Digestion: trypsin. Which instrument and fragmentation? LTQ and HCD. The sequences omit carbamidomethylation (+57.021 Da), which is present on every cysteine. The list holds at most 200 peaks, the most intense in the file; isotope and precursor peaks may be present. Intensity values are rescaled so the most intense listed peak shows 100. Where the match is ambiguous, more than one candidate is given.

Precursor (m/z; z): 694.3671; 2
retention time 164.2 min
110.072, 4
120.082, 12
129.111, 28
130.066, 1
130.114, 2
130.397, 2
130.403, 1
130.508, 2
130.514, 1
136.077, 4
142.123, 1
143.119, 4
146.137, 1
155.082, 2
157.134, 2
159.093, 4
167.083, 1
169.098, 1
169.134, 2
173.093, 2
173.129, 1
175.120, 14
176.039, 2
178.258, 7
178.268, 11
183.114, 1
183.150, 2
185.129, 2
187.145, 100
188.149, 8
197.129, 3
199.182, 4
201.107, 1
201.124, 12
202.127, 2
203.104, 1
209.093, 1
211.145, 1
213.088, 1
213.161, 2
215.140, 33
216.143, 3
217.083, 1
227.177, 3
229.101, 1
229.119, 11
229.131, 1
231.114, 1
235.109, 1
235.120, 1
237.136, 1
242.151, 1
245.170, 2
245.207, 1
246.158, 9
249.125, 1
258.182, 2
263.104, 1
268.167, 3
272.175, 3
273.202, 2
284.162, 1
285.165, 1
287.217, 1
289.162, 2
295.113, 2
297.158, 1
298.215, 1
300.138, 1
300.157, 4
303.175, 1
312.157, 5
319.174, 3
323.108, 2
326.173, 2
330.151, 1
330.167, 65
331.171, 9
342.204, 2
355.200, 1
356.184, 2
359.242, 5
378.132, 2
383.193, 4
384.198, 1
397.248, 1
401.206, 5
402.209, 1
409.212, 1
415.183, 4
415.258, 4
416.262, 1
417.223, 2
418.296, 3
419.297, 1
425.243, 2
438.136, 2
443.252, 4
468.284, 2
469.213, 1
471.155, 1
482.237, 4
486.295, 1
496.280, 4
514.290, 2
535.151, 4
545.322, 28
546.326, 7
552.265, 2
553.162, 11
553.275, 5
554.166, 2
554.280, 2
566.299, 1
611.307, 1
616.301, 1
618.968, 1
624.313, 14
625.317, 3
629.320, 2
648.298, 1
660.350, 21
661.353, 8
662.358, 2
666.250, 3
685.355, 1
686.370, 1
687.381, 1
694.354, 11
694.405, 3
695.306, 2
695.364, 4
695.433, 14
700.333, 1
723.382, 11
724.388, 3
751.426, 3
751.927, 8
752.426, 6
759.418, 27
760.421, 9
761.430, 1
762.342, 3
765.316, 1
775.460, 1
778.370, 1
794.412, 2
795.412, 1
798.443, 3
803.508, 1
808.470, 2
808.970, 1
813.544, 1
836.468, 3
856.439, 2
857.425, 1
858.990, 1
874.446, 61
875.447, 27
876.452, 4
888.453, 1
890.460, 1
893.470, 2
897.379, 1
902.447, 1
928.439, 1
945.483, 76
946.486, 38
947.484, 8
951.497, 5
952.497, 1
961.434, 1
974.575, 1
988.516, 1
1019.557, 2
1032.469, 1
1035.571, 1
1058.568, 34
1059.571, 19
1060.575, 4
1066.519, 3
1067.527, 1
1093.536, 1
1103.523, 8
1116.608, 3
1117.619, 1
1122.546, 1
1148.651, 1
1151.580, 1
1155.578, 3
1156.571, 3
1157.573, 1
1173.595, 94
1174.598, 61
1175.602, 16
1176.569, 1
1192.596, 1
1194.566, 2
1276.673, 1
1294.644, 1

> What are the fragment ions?
y1 +R: 175.120
y2 +A: 246.158
y3 +I: 359.242
y4 +W: 545.322
y5 +D: 660.350
y6 +V: 759.418
y7 +D: 874.446
y8 +A: 945.483
y9 +L: 1058.568
y10 +D: 1173.595
b2 +TL: 215.140
b3 +D: 330.167
b4 +L: 443.252
b5 +A: 514.290
b6 +D: 629.320
y2-NH3: 229.131
y7-H2O: 856.439
y7-NH3: 857.425
y10-H2O: 1155.578
y10-NH3: 1156.571
b2-H2O: 197.129
b3-H2O: 312.157
b4-H2O: 425.243
b5-H2O: 496.280
b6-H2O: 611.307
a2: 187.145
a4: 415.258
a5: 486.295
internal LA-CO: 157.134
internal LA: 185.129
internal LD-CO: 201.124
internal LD: 229.119
internal DLA: 300.157
internal LDL: 342.204
internal DLAD: 415.183
imm. W: 159.093
a2 13C: 188.149
internal LD-CO 13C: 202.127
b2 13C: 216.143
b3 13C: 331.171
a4 13C: 416.262
y4 13C: 546.326
y5 13C: 661.353
y5 13C2: 662.358
y6 13C: 760.421
y6 13C2: 761.430
y7 13C: 875.447
y7 13C2: 876.452
y8 13C: 946.486
y8 13C2: 947.484
y9 13C: 1059.571
y9 13C2: 1060.575
y10-NH3 13C: 1157.573
y10 13C: 1174.598
y10 13C2: 1175.602

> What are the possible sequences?
TLDLADVDWIAR
P(correct): 99%

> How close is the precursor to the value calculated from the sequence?
By calculation the m/z is 694.3644, which means an error of +3.8 ppm.

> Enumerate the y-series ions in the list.
y1, y2, y3, y4, y5, y6, y7, y8, y9 and y10.